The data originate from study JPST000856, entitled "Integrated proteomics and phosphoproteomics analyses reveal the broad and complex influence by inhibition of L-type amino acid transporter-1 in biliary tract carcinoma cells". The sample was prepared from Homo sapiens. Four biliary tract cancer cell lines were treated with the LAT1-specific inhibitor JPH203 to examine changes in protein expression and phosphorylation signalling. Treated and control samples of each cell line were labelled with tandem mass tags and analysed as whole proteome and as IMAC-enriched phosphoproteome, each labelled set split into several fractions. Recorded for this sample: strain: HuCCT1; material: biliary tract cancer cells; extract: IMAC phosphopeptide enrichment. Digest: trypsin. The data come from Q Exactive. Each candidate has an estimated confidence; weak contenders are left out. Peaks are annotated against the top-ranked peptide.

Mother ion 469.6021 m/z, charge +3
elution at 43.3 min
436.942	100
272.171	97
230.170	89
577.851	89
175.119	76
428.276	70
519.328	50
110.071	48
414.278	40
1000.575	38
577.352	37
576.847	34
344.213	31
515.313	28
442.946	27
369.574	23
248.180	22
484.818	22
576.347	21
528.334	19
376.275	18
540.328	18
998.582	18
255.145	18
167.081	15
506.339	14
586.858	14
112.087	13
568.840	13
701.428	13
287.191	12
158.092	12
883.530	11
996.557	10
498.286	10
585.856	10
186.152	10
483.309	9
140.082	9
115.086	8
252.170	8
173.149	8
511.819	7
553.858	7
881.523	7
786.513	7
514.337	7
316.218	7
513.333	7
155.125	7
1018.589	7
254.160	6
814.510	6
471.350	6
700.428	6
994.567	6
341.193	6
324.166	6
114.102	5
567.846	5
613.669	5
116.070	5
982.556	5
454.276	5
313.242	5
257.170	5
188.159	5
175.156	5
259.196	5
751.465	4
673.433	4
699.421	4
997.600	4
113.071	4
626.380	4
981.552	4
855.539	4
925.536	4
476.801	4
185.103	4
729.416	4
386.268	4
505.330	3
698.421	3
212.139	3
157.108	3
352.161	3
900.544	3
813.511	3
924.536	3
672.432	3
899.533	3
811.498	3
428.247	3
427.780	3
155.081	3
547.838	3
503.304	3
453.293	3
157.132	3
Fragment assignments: y1+ +R at 175.119 | y2+ +P at 272.171 | b1+ +(+229.16)-G at 287.191 | b2+ +G at 344.213 | b4+ +PG at 498.286 | b5+ +K(+229.16) at 855.539 | b5++ at 428.276 | b6++ +L at 484.818 | y1-H2O+ at 157.108 | y1-NH3+ at 158.092 | y2-H2O+ at 254.160 | y2-NH3+ at 255.145 | y3-H3PO4+ at 341.193 | y4-H3PO4+ at 454.276 | y7-H3PO4++ at 483.309 | y8-H3PO4++ at 511.819 | b7-H3PO4++ at 519.328 | a1+ at 259.196 | a2+ at 316.218 | precursor-H3PO4+++ at 436.942 | immonium R-NH3 at 112.087 | cleaved tag at 230.170
Candidate sequences:
1) (+229.16)-GGPGK(+229.16)LS(+79.97)PR	0.99
Formula: C53[13C]8H106N15[15N]2O18P
Calculated mass: 1405.7848 Da
Intensity explained: 43%
Species: Homo sapiens